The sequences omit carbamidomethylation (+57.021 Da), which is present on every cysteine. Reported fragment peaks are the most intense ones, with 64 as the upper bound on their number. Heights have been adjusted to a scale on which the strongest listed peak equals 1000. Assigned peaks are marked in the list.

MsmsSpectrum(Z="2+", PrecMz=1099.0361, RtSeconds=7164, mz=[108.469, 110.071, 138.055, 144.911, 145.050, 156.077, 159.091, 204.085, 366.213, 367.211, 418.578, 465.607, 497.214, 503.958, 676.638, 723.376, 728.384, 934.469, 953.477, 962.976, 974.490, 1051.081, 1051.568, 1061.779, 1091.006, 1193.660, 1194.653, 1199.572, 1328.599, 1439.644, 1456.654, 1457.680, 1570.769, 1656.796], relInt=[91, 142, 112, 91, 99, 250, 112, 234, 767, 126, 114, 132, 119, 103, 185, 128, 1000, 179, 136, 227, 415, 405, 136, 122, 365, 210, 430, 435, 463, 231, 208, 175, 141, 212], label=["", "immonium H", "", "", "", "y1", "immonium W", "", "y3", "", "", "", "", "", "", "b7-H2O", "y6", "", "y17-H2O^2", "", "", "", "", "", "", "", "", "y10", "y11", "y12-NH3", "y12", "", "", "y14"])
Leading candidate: WSGPLSLQEVDEQPQHPLH, probability 90%
Molecular formula: C98H145N27O31
Precursor mass error: -1.1 ppm
Bonds covered: 7 of 18
Protein: Phosphatidylethanolamine-binding protein 1 (PEBP1, P30086)

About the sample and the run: This one is from Homo sapiens. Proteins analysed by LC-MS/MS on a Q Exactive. Sample details: method: Q Exactive, LC-MS/MS. Fragmentation technique: HCD.